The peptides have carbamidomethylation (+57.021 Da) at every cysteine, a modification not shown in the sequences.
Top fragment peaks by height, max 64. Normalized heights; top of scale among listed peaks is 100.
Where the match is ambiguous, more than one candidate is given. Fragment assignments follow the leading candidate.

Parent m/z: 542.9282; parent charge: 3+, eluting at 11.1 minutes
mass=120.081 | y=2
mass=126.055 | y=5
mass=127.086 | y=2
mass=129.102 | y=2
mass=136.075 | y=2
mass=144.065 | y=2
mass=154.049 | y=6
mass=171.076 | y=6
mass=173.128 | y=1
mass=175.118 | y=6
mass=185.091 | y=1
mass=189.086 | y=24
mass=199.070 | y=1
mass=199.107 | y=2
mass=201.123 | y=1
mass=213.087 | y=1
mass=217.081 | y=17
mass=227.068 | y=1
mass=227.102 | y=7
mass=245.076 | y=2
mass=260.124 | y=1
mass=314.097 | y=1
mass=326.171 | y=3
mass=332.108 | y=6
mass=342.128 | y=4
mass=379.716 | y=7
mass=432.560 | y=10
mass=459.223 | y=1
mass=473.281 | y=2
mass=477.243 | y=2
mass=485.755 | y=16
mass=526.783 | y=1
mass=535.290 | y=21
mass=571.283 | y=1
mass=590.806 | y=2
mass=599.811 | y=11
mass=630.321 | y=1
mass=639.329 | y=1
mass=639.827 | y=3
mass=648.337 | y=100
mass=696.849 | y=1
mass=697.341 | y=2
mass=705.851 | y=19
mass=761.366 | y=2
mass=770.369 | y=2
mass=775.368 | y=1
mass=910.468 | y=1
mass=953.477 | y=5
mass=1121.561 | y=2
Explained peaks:
175.12	y1
473.28	y4
379.72	y6(2+)
485.76	y8(2+)
535.29	y9(2+)
599.81	y10(2+)
648.34	y11(2+)
432.56	y11(3+)
705.85	y12(2+)
770.37	y13(2+)
217.08	b2
332.11	b3
953.48	y8-17
477.24	y8-17(2+)
590.81	y10-18(2+)
639.33	y11-18(2+)
639.83	y11-17(2+)
696.85	y12-18(2+)
697.34	y12-17(2+)
761.37	y13-18(2+)
199.07	b2-18
314.10	b3-18
189.09	a2
185.09	int DP-28
199.11	int PE-28
213.09	int DP
227.10	int PE
245.08	int ED
326.17	int PEV
342.13	int EDP
First choice: SEDPEVPDREGLQR
Probability: 99%
Alternatives: none in contention
Modifications: none
Theoretical neutral mass: 1625.7645 Da
Precursor error: -1.1 ppm
Share of listed intensity explained: 88%
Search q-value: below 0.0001
Residues the ladder does not order: P7-D8, R9-E10, G11-Q13

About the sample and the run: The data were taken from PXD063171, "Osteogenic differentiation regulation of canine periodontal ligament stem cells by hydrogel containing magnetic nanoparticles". organism=Canis lupus lupus. Recorded for this sample: material: periodontal ligament stem cells. The digestion used trypsin. For these measurements the instrument was Q Exactive.